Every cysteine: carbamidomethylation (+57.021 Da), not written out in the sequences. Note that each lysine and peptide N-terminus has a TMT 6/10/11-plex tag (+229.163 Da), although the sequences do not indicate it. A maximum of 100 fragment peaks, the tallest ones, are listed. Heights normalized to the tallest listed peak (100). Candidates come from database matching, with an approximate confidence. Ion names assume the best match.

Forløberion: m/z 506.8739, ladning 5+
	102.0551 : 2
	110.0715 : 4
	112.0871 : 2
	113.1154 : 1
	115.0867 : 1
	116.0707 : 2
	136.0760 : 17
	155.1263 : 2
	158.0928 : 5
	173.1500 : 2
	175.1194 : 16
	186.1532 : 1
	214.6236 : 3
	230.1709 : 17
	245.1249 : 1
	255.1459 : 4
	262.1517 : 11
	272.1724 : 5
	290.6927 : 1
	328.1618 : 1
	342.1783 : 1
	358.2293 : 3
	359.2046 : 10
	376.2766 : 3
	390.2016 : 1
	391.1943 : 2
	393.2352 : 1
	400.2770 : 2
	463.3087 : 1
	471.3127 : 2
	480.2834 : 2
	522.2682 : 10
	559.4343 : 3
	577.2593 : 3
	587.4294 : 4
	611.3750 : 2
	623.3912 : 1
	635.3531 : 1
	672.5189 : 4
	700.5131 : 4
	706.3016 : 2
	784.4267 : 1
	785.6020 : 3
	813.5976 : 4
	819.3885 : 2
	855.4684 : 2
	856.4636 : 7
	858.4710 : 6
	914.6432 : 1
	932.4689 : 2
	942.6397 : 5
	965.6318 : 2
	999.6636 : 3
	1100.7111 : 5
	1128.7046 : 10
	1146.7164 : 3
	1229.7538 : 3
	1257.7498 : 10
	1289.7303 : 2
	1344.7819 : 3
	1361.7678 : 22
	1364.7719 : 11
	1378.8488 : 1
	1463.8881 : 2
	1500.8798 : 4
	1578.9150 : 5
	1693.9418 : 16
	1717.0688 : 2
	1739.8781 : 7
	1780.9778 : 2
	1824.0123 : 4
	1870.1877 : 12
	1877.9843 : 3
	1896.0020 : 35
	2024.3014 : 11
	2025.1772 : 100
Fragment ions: {"175.1194": "y1", "272.1724": "y2", "359.2046": "y3", "522.2682": "y4", "635.3531": "y5", "358.2293": "b1", "471.3127": "b2", "965.6318": "b4", "1463.8881": "b8", "1578.9150": "b9", "1693.9418": "b10", "1780.9778": "b11", "1896.0020": "b12", "158.0928": "y1-NH3", "255.1459": "y2-NH3", "342.1783": "y3-NH3", "1877.9843": "b12-H2O", "110.0715": "imm. H", "112.0871": "imm. R-NH3", "136.0760": "imm. Y", "230.1709": "cleaved tag"}
Rank 1: QIHKLNRDDDSDLYSPR (prob. 0.99)
Modifications: only the fixed ones; Molecular formula: C103[13C]8H178N30[15N]2O35; Calculated monoisotopic mass: 2529.3341 Da; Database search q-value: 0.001; Order taken from the database: H3-K4, L5-D8

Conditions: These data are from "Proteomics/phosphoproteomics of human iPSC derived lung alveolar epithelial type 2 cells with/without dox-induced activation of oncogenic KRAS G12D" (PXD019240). The sample was obtained from Homo sapiens. Experimental condition: strain: iPSC line with NKX2-1 GFP and SFTPC tdTomato reporters; material: iPSC-derived alveolar epithelial type 2 cells; genotype: doxycycline-inducible KRAS G12D in AAVS1; extract: whole proteome; tmt mix: doxycycline vs vehicle. The protease used was trypsin. Which instrument? Q Exactive HF-X. Processing: isotope clusters collapsed and converted to charge 1; other peaks left as measured.